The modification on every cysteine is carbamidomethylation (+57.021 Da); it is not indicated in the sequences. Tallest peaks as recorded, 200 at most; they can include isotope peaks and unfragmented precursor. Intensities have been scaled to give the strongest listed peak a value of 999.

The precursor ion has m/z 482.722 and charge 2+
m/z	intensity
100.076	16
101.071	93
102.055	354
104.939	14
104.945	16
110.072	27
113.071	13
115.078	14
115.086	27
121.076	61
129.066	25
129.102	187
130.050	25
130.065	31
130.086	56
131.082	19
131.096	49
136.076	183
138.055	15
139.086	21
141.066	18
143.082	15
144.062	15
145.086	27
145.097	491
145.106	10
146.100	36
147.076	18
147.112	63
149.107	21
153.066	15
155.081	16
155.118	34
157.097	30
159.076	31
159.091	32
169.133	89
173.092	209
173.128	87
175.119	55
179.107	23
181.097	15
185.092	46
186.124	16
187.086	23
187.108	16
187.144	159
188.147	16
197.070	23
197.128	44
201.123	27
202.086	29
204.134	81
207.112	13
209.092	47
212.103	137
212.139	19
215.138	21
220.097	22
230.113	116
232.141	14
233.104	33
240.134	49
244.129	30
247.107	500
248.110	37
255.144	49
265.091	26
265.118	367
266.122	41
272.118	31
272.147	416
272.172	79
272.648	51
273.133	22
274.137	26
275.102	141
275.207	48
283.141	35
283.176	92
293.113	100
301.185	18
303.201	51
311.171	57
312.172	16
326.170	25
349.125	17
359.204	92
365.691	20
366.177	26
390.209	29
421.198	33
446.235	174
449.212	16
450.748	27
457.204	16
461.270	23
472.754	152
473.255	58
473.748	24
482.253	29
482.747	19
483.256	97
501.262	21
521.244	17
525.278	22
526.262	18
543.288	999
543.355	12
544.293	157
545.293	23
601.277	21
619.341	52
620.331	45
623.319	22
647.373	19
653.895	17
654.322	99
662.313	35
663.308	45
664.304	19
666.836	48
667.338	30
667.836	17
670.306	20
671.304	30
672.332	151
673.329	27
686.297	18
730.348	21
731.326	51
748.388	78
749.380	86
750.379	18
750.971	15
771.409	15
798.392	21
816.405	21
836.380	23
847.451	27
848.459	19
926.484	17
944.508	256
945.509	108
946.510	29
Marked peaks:
ion	m/z
y1 +R	175.119
y2 +P	272.172
y3 +S	359.204
y4 +S	446.235
y5 +P	543.288
y5++	272.147
y6 +E	672.332
b2 +EY	293.113
y2-NH3	255.144
y5-H2O	525.278
y5-NH3	526.262
y6-H2O	654.322
b2-H2O	275.102
a1	102.055
a2	265.118
internal PS-CO	157.097
internal PS	185.092
immonium Y	136.076
a2 isotope	266.122
y5++ isotope	272.648
y5 isotope	544.293
y5 2nd isotope	545.293
y6 isotope	673.329
Interpretation: EYEPSSPR
Probability correct: 99%
PTMs: none; Formula: C41H61N11O16; Explained intensity: 39%; Backbone bonds with an ion: 6 of 7; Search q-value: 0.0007; From protein: RRM domain-containing protein (LOC112285874, A0A2K1K7L6); Neutral mass: 963.429 Da; Residues whose order the peaks leave open: E1-Y2

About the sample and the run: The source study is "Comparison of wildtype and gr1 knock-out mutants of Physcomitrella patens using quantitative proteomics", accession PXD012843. In terms of species, the sample is from Physcomitrium patens. The proteins were cleaved with trypsin. Which instrument and fragmentation? Q Exactive and HCD.